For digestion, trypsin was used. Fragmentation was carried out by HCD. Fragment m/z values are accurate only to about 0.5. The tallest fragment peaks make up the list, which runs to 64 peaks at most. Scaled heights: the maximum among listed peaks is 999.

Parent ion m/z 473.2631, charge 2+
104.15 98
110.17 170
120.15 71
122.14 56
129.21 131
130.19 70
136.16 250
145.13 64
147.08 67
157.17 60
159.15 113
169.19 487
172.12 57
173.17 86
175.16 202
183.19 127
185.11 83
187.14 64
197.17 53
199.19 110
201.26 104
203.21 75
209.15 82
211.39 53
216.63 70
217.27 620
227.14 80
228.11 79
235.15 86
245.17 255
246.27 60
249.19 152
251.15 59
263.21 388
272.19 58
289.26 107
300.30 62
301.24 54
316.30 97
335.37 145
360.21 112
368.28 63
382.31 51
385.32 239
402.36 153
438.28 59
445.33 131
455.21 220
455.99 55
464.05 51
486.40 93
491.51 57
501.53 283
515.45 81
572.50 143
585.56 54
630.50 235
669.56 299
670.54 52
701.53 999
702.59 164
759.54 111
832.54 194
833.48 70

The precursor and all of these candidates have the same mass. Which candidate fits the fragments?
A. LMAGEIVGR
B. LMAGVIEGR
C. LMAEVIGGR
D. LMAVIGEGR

C

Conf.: confident
Peak annotations: 701.53 -> y7+ | 217.27 -> a2+ | 501.53 -> y5+ | 245.17 -> b2+ | 385.32 -> y4-NH3+ | 630.50 -> y6+ | 175.16 -> y1+ | 832.54 -> y8+ | 702.59 -> y7+ isotope | 402.36 -> y4+ | 445.33 -> b4+ | 289.26 -> y3+ | 104.15 -> M immonium | 316.30 -> b3+ | 227.14 -> b2-H2O+ | 833.48 -> y8+ isotope | 157.17 -> y1-H2O+ | 272.19 -> y3-NH3+